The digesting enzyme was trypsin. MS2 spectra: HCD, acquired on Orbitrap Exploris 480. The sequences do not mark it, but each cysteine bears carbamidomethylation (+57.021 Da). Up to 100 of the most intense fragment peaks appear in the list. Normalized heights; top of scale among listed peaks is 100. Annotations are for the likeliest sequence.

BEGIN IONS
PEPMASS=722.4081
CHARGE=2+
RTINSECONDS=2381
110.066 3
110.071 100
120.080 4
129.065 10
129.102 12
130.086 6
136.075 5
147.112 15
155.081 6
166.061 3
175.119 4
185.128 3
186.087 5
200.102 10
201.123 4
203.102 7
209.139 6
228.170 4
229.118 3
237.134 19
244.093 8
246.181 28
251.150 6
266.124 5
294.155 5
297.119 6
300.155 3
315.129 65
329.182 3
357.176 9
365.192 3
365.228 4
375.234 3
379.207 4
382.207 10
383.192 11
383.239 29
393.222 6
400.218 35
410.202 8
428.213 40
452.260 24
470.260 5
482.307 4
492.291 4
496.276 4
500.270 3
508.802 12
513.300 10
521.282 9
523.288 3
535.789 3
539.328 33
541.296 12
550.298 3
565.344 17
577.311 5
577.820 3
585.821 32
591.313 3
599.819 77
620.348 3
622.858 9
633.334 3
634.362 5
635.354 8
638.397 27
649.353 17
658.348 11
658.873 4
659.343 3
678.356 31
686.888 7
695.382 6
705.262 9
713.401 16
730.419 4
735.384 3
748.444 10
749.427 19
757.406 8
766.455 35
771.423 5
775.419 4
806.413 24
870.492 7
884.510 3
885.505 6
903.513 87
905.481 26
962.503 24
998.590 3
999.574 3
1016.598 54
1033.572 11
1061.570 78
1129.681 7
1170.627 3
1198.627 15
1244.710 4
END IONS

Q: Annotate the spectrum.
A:
110.071,immonium H
129.065,b2
129.102,y1-H2O
130.086,y1-NH3
147.112,y1
200.102,b3
201.123,internal DI-CO
209.139,internal VH-CO
228.170,y2-H2O
229.118,internal DI
237.134,internal VH
244.093,internal GAD
246.181,y2
251.150,internal LH
266.124,internal HQ
294.155,internal GVH
297.119,b4-H2O
300.155,internal ADI
315.129,b4
357.176,internal GADI
365.192,internal HQV
365.228,y3-H2O
379.207,internal LHQ
383.239,y3
393.222,internal VGVH
400.218,a5
410.202,b5-H2O
428.213,b5
452.260,y8^2
482.307,y4
492.291,internal ILHQ
508.802,y9^2
513.300,a6
523.288,b6-H2O
539.328,y5
541.296,b6
565.344,y10^2
599.819,b12^2
622.858,y11^2
638.397,y6
649.353,b13^2
678.356,b7
686.888,y13^2
713.401,precursor-H2O^2
749.427,y7-NH3
766.455,y7
806.413,b8
903.513,y8
905.481,b9
962.503,b10
999.574,y9-NH3
1016.598,y9
1033.572,a11
1061.570,b11
1129.681,y10
1170.627,a12
1198.627,b12
1244.710,y11

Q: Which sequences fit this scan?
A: AGADILHQVGVHVK - 0.99

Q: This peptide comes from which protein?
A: Jacalin-type lectin domain-containing protein (HID58_043530, A0ABQ8BHS9, Brassica napus), residues 455 to 468; it is shared, with other genes numbering 7.